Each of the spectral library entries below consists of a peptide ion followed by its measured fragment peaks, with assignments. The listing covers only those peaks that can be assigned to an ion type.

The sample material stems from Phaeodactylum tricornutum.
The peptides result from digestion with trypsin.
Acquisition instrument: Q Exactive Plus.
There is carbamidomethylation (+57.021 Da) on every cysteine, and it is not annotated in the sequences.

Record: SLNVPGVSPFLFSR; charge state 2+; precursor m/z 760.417
120.081	9	imm(F)
127.086	3	internal PG-CO
155.081	8	internal PG
173.128	21	a2
175.119	6	y1
186.123	17	internal NV-CO
201.123	29	b2
214.118	5	internal NV
228.133	4	internal LN
254.149	4	internal VPG
262.150	2	y2
287.171	3	a3
297.155	2	b3-H2O
315.165	49	b3
341.181	3	internal PGVS
386.240	7	a4
409.218	2	y3
414.234	7	b4
438.235	2	internal PGVSP
553.802	5	y10²⁺
766.421	10	y6
853.454	11	y7
952.524	2	y8
1009.545	8	y9
1088.590	3	y10-H2O
1089.575	4	y10-NH3
1106.598	100	y10
1205.664	2	y11
P(correct): 0.99

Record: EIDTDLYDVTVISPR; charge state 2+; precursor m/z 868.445
136.075	37	imm(Y)
173.128	44	internal VT-CO
175.119	39	y1
189.086	10	internal DT-CO
199.071	12	internal DT-H2O
201.123	27	internal VT
215.139	80	a2
217.081	22	internal DT
225.123	26	b2-H2O
229.118	11	internal ID
243.133	23	b2
255.145	12	y2-NH3
314.097	15	internal DTD-H2O
332.108	21	internal DTD
340.149	24	b3-H2O
358.161	12	b3
359.203	57	y3
441.198	22	b4-H2O
445.195	17	internal IDTD
472.286	29	y4
556.222	26	b5-H2O
571.358	17	y5
574.231	16	b5
672.402	49	y6
771.470	51	y7
886.498	77	y8
1049.559	100	y9
1162.648	39	y10
1277.669	33	y11
1378.714	23	y12
1493.741	31	y13
P(correct): 0.99

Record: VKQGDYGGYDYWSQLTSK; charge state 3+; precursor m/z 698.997
147.113	58	y1
159.091	100	imm(W)
228.171	15	b2
234.144	26	y2
278.113	19	internal YGG
329.181	19	internal SQL
335.192	45	y3
430.229	17	internal SQLT
448.275	19	y4
663.367	86	y6
805.380	23	b8
849.443	49	y7
1083.472	22	b10
1127.541	18	y9
P(correct): 0.99